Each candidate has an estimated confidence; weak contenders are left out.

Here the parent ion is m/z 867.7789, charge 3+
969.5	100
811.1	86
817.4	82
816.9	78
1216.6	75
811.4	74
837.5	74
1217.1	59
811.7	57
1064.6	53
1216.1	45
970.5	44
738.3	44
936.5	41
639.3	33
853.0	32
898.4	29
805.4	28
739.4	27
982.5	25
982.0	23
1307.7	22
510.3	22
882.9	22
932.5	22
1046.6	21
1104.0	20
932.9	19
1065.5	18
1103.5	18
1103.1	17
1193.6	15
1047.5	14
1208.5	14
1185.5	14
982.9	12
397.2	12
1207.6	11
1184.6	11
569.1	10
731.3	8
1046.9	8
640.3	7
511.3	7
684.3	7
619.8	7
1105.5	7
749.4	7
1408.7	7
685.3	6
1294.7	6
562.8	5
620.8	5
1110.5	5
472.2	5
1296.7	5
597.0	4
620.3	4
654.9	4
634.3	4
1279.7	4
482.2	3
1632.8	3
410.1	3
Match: AVPVREDMAPDLNEQVVVELYSK (confidence 99%)
Molecular formula: C114H185N29O38S | Bonds covered: 13 of 22 | Measured neutral mass: 2600.315 Da | Residues the ladder does not order: A1-V2, P3-M8, P10-L12, S22-K23
Explained peaks:
- 969.5: b9+
- 811.1: y21+++
- 817.4: y14++
- 1216.6: y21++
- 837.5: y7+
- 1064.6: y9+
- 970.5: b9+ iso1
- 738.3: y6+
- 936.5: y8+
- 639.3: y5+
- 898.4: b8+
- 805.4: y21-H2O+++ or y21-NH3+++
- 982.5: b18++
- 1307.7: y11+
- 510.3: y4+
- 882.9: b16++
- 932.5: b17++
- 1046.6: b19++ or y9-H2O+
- 1065.5: y9+ iso1
- 1103.5: b20++
- 1193.6: y10+
- 397.2: y3+
- 1207.6: y21-NH3++ or y21-H2O++
- 1184.6: b21++
- 640.3: y5+ iso1
- 511.3: y4+ iso1
- 749.4: b7-H2O+
- 1408.7: b13+
- 1294.7: b12+
- 634.3: b6-H2O+
- 1632.8: y14+

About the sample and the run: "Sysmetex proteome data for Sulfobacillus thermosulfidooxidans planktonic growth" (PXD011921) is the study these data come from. Part of a biomining project studying planktonic and biofilm cells of acidophilic bacteria during bioleaching of chalcopyrite, with single and mixed species cultures and different inoculation orders. This dataset covers the proteome of planktonic Sulfobacillus thermosulfidooxidans cells. Conditions of this sample: organism: Sulfobacillus thermosulfidooxidans; strain: DSM 9293; genome: GCF_900176145.1; material: planktonic cells. Enzyme: trypsin. Tandem mass spectra were obtained on LTQ Orbitrap Elite. The fragment scans are low resolution (about ±0.5 m/z).